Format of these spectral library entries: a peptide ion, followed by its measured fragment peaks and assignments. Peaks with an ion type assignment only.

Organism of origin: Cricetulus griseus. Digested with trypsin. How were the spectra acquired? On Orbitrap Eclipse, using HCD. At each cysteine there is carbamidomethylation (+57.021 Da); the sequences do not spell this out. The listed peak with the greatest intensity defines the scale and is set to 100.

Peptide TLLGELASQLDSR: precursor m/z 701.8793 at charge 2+
175.119 20 y1
187.144 90 a2
215.139 76 b2
243.135 10 int EL
262.149 40 y2
300.156 26 int LGE
377.180 8 y3
496.279 7 b5-H2O
618.325 14 y5
680.396 8 b7-H2O
692.875 10 parent-H2O^2
705.351 60 y6
776.386 67 y7
889.481 38 y8
1018.516 29 y9
1075.531 100 y10
1188.616 64 y11
Match probability: 99%

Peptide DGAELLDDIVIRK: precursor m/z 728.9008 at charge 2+
173.055 30 b2
199.180 41 int LL-CO
201.087 13 int AE
215.139 17 int EL-CO
216.098 8 a3
227.175 28 int LL
243.133 21 int EL
244.092 51 b3
258.109 8 int GAE
303.215 14 y2
355.125 9 b4-H2O
373.134 62 b4
416.300 11 y3
486.218 32 b5
515.365 16 y4
542.842 9 y9^2
571.307 11 a6
599.309 11 b6
607.363 12 y10^2
628.449 24 y5
671.395 14 y12^2
719.890 10 parent-H2O^2
743.478 33 y6
829.360 8 b8
858.504 100 y7
971.588 100 y8
1084.670 60 y9
1213.718 15 y10
Match probability: 99%

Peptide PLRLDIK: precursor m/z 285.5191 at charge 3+
101.107 4 imm. K
129.102 89 y1-H2O
129.113 6 imm. R
130.086 38 y1-NH3
147.112 70 y1
175.119 14 b3-H2O^2
183.149 19 a2
184.125 5 b3^2
211.144 8 b2
242.187 6 y2-H2O
260.196 59 y2
298.181 62 b5^2
322.711 6 y5^2
367.249 4 b3
379.250 46 y6^2
498.302 100 int LRLD
595.356 20 b5
Match probability: 98%

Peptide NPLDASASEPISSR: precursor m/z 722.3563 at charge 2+
175.118 39 y1
184.108 16 a2
195.076 12 b2-NH3
212.103 28 b2
307.176 20 b3-H2O
308.158 37 b3-NH3
325.187 35 b3
340.188 37 int EPI
349.183 15 y3
423.189 22 b4-NH3
440.212 34 b4
494.224 21 b5-NH3
559.318 74 y5
580.271 14 b6-H2O
656.827 11 y13-NH3^2
665.333 19 y13^2
665.837 23 y13^2+i
669.325 10 b7
688.361 21 y6
713.851 36 parent-NH3^2
775.399 66 y7
846.435 67 y8
933.460 89 y9
1004.497 80 y10
1119.524 100 y11
1232.615 25 y12
Match probability: 99%